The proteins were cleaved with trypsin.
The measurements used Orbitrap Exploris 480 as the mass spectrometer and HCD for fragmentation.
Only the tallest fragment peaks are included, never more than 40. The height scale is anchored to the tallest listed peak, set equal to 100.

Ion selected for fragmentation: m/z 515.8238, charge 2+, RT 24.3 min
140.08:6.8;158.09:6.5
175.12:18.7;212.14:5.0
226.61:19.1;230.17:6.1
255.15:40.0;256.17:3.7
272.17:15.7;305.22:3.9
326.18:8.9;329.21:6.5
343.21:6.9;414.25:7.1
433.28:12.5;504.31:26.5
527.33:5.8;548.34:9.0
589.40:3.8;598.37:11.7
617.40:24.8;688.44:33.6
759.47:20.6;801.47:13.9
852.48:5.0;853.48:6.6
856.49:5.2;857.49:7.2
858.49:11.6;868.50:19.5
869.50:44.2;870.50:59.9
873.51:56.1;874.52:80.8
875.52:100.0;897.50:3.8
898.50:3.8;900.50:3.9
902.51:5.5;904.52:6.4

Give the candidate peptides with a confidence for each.
- [+304.2071]-QALAAPR, 0.99

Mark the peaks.
158.09 y1-17 | 175.12 y1 | 255.15 y2-17 | 256.17 int(ALA) | 272.17 y2 | 305.22 whole tag | 326.18 y3-17 | 343.21 y3 | 414.25 y4 | 433.28 b1 | 504.31 b2 | 527.33 y5 | 589.40 a3 | 598.37 y6 | 617.40 b3 | 688.44 b4 | 759.47 b5